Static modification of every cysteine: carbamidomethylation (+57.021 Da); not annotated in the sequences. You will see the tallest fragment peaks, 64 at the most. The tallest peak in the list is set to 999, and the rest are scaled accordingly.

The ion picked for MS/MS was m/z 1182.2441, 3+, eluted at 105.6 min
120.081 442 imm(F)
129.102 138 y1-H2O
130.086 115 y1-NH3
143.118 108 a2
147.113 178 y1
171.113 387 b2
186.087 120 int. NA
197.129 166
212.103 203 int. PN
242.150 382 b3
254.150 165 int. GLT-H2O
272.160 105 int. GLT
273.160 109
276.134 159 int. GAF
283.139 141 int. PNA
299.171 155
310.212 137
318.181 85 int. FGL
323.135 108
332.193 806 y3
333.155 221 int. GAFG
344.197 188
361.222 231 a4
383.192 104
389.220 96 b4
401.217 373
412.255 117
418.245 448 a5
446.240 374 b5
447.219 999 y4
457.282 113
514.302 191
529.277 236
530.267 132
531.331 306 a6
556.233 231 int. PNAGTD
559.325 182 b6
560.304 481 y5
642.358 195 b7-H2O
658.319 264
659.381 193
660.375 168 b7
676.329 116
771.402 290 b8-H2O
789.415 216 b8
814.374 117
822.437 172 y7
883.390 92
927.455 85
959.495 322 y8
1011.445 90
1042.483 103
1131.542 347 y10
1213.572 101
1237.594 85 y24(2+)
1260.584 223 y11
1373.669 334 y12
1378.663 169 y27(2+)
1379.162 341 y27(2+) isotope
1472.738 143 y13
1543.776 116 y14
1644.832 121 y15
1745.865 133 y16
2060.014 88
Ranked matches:
- LGAFGLTEPNAGTDAAGQQTTAVLEGDHYVLN[Deamidated]GQK, very high
Monoisotopic mass: 3543.7118 Da
Share of listed intensity explained: 76%
Backbone bonds with an ion: 21 of 34
Observed mass: 3543.710 Da
Order not fixed by the main ion series: L1-G2, P9-A11, G12-Q19, G26-D27, Y29-V30, G33-Q34

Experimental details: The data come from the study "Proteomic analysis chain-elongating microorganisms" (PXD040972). Experimental condition: organism: Clostridium kluyveri-dominated enrichment culture; material: cell pellet; medium: mineral medium. Enzyme used for proteolysis: trypsin. Fragmentation: HCD; instrument: Q Exactive.